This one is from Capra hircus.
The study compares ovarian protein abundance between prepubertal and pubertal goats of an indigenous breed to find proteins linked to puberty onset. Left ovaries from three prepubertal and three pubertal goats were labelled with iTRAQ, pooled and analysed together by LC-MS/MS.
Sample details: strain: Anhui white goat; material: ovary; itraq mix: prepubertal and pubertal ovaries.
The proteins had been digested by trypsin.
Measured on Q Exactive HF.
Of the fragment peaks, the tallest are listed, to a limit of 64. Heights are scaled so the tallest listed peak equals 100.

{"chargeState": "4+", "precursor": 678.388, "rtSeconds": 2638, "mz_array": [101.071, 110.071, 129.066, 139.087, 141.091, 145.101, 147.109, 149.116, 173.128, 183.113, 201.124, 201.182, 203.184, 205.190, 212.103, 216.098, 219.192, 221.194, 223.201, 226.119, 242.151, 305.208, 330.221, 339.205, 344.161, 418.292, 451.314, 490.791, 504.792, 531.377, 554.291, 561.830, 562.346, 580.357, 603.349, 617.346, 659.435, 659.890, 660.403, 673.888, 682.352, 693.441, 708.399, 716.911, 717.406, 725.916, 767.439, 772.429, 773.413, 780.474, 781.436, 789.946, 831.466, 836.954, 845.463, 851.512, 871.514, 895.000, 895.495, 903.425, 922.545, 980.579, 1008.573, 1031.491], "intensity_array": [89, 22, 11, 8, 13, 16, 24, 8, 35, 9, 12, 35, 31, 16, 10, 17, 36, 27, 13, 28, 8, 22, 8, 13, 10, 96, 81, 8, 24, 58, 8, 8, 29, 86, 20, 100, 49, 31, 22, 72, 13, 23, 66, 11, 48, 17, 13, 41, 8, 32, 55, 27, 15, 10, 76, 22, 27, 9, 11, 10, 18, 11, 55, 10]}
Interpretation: (+304.21)-LIQPDHPQISQQVAASLEK(+304.21)
Confidence: 99%
Other candidates: none found
Formula: C106[13C]14H200N32[15N]2O36
Calculated mass: 2709.5275 Da
Cleavages seen: 16 of 18
Residues whose order the peaks leave open: P4-D5, P7-Q8
Fragment assignments: {"y1 +K(+304.21)": 451.31, "y2 +E": 580.36, "y3 +L": 693.44, "y4 +S": 780.47, "y5 +A": 851.51, "y6 +A": 922.55, "b1 +(+304.21)-L": 418.29, "b2 +I": 531.38, "b3 +Q": 659.44, "b5 +PD": 871.51, "b6 +H": 1008.57, "b6 2+": 504.79, "b8 2+ +PQ": 617.35, "b9 2+ +I": 673.89, "b10 2+ +S": 717.41, "b11 2+ +Q": 781.44, "b12 2+ +Q": 845.46, "b13 2+ +V": 895.00, "y2-H2O": 562.35, "b10-H2O 2+": 708.40, "b11-H2O 2+": 772.43, "b12-NH3 2+": 836.95, "a6": 980.58, "int IS-CO": 173.13, "int IS-H2O": 183.11, "int IS": 201.12, "int SQ": 216.10, "int QP": 226.12, "int IQ": 242.15, "int PQISQ": 554.29, "int PQISQQ": 682.35, "imm Q": 101.07, "imm H": 110.07, "b13 2+ isotope": 895.50}